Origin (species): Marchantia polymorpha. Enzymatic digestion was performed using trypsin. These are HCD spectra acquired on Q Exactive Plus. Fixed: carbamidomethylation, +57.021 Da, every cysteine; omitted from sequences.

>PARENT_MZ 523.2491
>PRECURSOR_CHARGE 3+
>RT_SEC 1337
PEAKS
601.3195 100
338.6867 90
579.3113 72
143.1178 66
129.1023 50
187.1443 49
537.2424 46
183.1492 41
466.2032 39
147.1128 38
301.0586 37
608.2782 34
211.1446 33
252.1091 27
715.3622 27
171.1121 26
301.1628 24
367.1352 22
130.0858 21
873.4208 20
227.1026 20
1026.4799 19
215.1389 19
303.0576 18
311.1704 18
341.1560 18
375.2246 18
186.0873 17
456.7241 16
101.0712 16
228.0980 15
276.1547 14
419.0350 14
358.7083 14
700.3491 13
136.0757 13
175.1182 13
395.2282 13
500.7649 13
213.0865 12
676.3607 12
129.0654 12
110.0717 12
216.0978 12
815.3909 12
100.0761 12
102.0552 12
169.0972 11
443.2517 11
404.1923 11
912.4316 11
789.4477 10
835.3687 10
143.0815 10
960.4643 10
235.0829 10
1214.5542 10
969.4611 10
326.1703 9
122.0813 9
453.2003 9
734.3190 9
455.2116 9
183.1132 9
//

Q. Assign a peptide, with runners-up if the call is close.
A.
* NHDVAASGTNPEVEK - 99%

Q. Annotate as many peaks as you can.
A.
601.3195 y5
129.1023 y1-H2O
537.2424 b5
466.2032 b4
147.1128 y1
608.2782 b6
252.1091 b2
715.3622 y6
301.1628 y5++
367.1352 b3
130.0858 y1-NH3
375.2246 y3
276.1547 y2
110.0717 H immonium
216.0978 internal ASG
102.0552 E immonium
835.3687 b9-H2O
960.4643 y9
235.0829 b2-NH3
326.1703 internal PEV
734.3190 b8-H2O
455.2116 internal PEVE

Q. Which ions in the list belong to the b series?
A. b2, b3, b4, b5 and b6.